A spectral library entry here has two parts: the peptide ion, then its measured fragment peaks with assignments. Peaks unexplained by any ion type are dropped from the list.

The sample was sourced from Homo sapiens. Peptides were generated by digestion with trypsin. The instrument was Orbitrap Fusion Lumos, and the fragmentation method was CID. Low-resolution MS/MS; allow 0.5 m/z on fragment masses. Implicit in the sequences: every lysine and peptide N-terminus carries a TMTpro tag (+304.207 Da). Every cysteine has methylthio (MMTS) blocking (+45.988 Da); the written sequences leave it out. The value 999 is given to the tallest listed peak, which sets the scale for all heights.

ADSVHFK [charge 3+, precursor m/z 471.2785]
368.3|694 "y3++"
407.8|999 "b5++"
451.3|443 "y1"
461.4|424 "y5++"
465.4|119 "precursor-H2O+++"
481.4|127 "b6++"
491.3|274 "b2"
492.2|28 "b2 13C"
578.3|82 "b3"
579.3|19 "b3 13C"
598.4|759 "y2"
599.3|169 "y2 13C"
659.4|60 "b4-H2O"
677.4|608 "b4"
678.3|112 "b4 13C"
814.4|23 "b5"
Confidence in the match: 99%

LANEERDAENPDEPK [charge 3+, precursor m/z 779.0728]
418.3|69 "b1"
451.3|153 "y1"
548.4|433 "y2"
549.4|88 "y2 13C"
566.9|199 "y7++ or b7++"
659.4|264 "y3-H2O"
660.4|141 "y3-H2O 13C"
666.9|284 "b9++"
677.4|297 "y3"
678.3|91 "y3 13C"
704.4|61 "a4"
723.7|95 "b10++"
732.5|127 "b4"
738.1|80 "y10++"
773.3|103 "precursor-H2O+++"
793.6|101 "y11-H2O++"
802.8|259 "y11++"
830.1|999 "b12++"
861.4|107 "b5"
889.5|125 "y5"
894.8|374 "b13++"
1003.5|79 "y6"
1446.8|66 "b10"
Confidence in the match: 99%

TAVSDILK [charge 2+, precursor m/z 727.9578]
406.3|236 "b1"
451.4|807 "y1"
564.4|253 "y2"
576.3|317 "b3"
677.6|701 "y3"
719.0|999 "precursor-H2O++"
778.4|569 "b5"
779.2|137 "b5 13C"
879.5|390 "y5"
978.5|214 "y6"
1004.6|637 "b7"
1005.7|231 "b7 13C"
1049.5|211 "y7"
Confidence in the match: 98%

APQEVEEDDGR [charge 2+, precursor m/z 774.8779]
232.1|192 "y2"
347.2|198 "y3"
376.3|415 "b1"
462.1|67 "y4"
573.2|45 "y5-H2O"
578.2|33 "y10-H2O++"
583.2|226 "b3-H2O"
591.2|105 "y5"
601.4|64 "b3"
720.3|68 "y6"
730.4|186 "b4"
731.5|34 "b4 13C"
766.0|350 "precursor-H2O++"
819.4|211 "y7"
829.4|176 "b5"
930.3|33 "y8-H2O"
948.4|111 "y8"
958.4|230 "b6"
1087.6|147 "b7"
1173.5|999 "y10"
1174.5|253 "y10 13C"
1202.5|318 "b8"
1317.6|503 "b9"
1318.6|63 "b9 13C"
Confidence in the match: 99%

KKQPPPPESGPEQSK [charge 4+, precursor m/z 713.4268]
446.8|294 "y5++"
451.3|400 "y1"
452.2|57 "y1 13C"
475.3|101 "y6++"
519.0|157 "y7++"
538.2|952 "y2"
539.4|151 "y2 13C"
649.3|576 "b3++ or y3-NH3"
653.9|483 "b10+++"
666.4|456 "y3"
729.2|761 "y11++"
771.9|472 "b13+++"
777.6|186 "y12++"
795.4|87 "y4"
800.8|999 "b14+++"
892.5|230 "y5"
893.6|92 "y5 13C"
908.4|187 "b8++"
951.5|304 "b9++"
980.3|651 "b10++"
1036.5|86 "y7"
1093.2|154 "b12++"
1359.8|70 "y10"
Confidence in the match: 99%